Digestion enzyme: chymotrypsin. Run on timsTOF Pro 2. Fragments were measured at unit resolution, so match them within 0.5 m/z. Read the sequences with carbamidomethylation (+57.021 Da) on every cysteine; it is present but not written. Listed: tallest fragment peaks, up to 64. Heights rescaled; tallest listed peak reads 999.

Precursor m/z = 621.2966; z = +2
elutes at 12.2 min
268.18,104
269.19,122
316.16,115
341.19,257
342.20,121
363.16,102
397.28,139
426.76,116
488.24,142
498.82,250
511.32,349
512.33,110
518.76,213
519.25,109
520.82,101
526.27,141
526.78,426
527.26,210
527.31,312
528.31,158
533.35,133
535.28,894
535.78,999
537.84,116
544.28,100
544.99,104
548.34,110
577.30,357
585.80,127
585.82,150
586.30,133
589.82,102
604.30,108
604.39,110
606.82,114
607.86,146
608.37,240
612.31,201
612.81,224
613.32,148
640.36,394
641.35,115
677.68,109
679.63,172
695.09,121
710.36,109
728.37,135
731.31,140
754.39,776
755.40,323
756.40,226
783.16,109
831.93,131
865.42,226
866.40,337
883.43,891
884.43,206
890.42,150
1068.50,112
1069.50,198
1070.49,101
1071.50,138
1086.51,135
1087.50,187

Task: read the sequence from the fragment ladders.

The 2+ precursor ion, m/z 621.2966, has neutral mass 1240.579 Da.

In the y series, reading runs from the C-terminus and begins at water plus a proton (19.018):
y2 269.19: +250.17 = tentatively H + L/I, or S + Y, order unknown
y3 397.28: +128.09 = K/Q
y4 511.32: +114.04 = N
y5 640.36: +129.04 = E
y6 754.39: +114.03 = N
y7 883.43: +129.04 = E
y8 1069.50: +186.07 = W
Spacing between the final y ion and MH+: 172.09 = tentatively A + T, or D + G, order unknown

Reading the b ions from the N-terminus, with a proton (1.007) as the start:
b 488.24: +487.23 = residues left unassigned
b 731.31: +243.07 = tentatively D + K/Q, or E + N, or G + W, or R + S, order unknown
b 1086.51: +355.20 = residues left unassigned
Spacing between the final b ion and MH+ minus water: 137.07 = H

Given the precursor mass, the b ion at 1086.51 and the y ion at 269.19 break bonds that are 113.11 apart: L/I

Putting the steps together: [172.09]WENEN(K/Q)LH. This is not a full sequence. Any L could be I.

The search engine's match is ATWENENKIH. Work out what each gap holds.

172.09: AT, 172.085 by calculation
The whole peptide comes to 1240.584 Da, against 1240.579 measured.

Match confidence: secure, 99%
Explained peaks: 269.19 is y2, 341.19 is b3-H2O, 397.28 is y3, 488.24 is b4, 511.32 is y4, 512.33 is y4 13C, 535.28 is y8++, 585.82 is y9++, 612.31 is prec-H2O++, 640.36 is y5, 641.35 is y5 13C, 731.31 is b6, 754.39 is y6, 755.40 is y6 13C, 865.42 is y7-H2O, 866.40 is y7-NH3, 883.43 is y7, 884.43 is y7 13C, 1068.50 is b9-H2O, 1069.50 is y8, 1070.49 is y8 13C, 1086.51 is b9